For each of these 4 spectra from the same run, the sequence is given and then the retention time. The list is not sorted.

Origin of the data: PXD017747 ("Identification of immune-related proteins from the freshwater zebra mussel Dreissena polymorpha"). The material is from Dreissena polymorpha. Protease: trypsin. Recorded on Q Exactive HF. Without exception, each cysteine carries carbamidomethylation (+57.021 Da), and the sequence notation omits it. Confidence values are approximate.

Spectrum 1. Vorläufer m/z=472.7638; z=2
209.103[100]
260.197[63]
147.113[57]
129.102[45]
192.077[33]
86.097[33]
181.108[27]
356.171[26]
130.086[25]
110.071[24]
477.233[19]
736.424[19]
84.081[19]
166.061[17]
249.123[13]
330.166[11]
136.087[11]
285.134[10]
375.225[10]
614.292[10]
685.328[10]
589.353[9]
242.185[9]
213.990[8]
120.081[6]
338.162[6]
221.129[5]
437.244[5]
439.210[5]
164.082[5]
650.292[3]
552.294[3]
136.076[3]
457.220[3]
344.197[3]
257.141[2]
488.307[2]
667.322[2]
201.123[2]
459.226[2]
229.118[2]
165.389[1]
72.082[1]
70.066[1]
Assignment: AHFTIN(deam)IK (prob. 0.99)
Assignments:
imm(K-NH3): 84.081
imm(L/I): 86.097
imm(H): 110.071
imm(F): 120.081
y1-H2O: 129.102
y1-NH3: 130.086
y1: 147.113
a2: 181.108
int IN(deam)-CO: 201.123
b2: 209.103
int FT-CO: 221.129
int IN(deam): 229.118
y2-H2O: 242.185
int FT: 249.123
int HF-CO: 257.141
y2: 260.197
int HF: 285.134
int TIN(deam): 330.166
b3-H2O: 338.162
b3: 356.171
y3: 375.225
y7^2: 437.244
b4-H2O: 439.210
b4: 457.220
int FTIN(deam): 477.233
y4: 488.307
b5-H2O: 552.294
y5: 589.353
b6-H2O: 667.322
b6: 685.328
y6: 736.424
RT: 43.4 min

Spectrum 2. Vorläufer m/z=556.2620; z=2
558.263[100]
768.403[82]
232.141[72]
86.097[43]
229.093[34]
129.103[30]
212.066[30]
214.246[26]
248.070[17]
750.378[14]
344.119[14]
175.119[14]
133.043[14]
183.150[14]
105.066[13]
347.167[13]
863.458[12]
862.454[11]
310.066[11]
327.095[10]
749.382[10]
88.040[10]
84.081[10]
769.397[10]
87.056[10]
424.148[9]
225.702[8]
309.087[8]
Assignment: NNDPIPNN(deam)GR (prob. 0.99)
Assignments:
imm(L/I): 86.097
a1: 87.056
imm(D): 88.040
y1: 175.119
b2-NH3: 212.066
b2: 229.093
y2: 232.141
b3-NH3: 327.095
b3: 344.119
y3: 347.167
b4-NH3: 424.148
y5: 558.263
y7: 768.403
RT: 28.3 min

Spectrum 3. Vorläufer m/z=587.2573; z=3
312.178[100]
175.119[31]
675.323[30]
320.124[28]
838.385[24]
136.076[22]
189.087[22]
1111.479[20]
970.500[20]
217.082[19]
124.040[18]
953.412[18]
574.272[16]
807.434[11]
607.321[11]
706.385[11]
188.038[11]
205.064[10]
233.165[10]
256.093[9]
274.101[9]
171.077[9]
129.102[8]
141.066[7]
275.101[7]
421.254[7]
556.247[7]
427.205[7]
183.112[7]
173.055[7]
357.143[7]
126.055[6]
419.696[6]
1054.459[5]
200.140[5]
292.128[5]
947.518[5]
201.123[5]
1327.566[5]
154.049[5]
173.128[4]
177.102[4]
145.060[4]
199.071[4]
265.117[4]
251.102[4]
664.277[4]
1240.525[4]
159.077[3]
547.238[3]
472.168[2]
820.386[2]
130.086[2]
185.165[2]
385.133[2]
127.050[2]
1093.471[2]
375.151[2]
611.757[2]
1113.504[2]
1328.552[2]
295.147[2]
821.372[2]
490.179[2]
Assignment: N(deam)GFISEGTDYTFDHR (prob. 0.98)
Assignments:
imm(Y): 136.076
int GT-H2O: 141.066
a2: 145.060
int GT: 159.077
b2: 173.055
int IS-CO: 173.128
y1: 175.119
int IS-H2O: 183.112
int SE-CO: 189.087
int SE-H2O: 199.071
int IS: 201.123
int SE: 217.082
int SEG-H2O: 256.093
int YT: 265.117
int SEG: 274.101
a3: 292.128
y2: 312.178
b3: 320.124
int SEGT: 375.151
y6^2: 419.696
y3: 427.205
y9-H2O^2: 547.238
y9^2: 556.247
y4: 574.272
y10-H2O^2: 611.757
y11^2: 664.277
y5: 675.323
y6: 838.385
y7: 953.412
y8: 1054.459
y9-H2O: 1093.471
y9: 1111.479
y10: 1240.525
y11: 1327.566
RT: 62.3 min

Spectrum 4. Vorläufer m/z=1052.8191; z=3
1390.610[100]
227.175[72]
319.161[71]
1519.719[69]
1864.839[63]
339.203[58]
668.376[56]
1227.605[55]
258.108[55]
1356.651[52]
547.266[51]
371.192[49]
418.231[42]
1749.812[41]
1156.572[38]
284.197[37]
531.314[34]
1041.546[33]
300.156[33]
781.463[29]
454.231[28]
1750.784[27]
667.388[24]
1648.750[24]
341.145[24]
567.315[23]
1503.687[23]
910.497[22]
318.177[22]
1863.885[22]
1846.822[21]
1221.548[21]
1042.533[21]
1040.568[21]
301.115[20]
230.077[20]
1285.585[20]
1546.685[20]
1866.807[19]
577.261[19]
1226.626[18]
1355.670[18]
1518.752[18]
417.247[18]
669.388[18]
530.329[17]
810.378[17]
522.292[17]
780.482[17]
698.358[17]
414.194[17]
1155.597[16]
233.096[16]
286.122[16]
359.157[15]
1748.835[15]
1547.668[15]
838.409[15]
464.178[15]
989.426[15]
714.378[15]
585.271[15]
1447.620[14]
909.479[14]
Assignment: ILGEATMYADNIDTEYEADMELHLVN(deam)GK (prob. 0.90)
Assignments:
b2: 227.175
int DN: 230.077
int TM: 233.096
int GEA: 258.108
b3: 284.197
int LGE: 300.156
int ADN: 301.115
y3: 319.161
int GEAT: 359.157
int LGEA: 371.192
y4: 418.231
int YADN: 464.178
y5: 531.314
b6-H2O: 567.315
y6: 668.376
b7-H2O: 698.358
y7: 781.463
y8: 910.497
y9: 1041.546
y10: 1156.572
y11: 1227.605
y12: 1356.651
b13-NH3: 1390.610
y13: 1519.719
y14: 1648.750
y15: 1749.812
y16-H2O: 1846.822
y16: 1864.839
RT: 81.1 min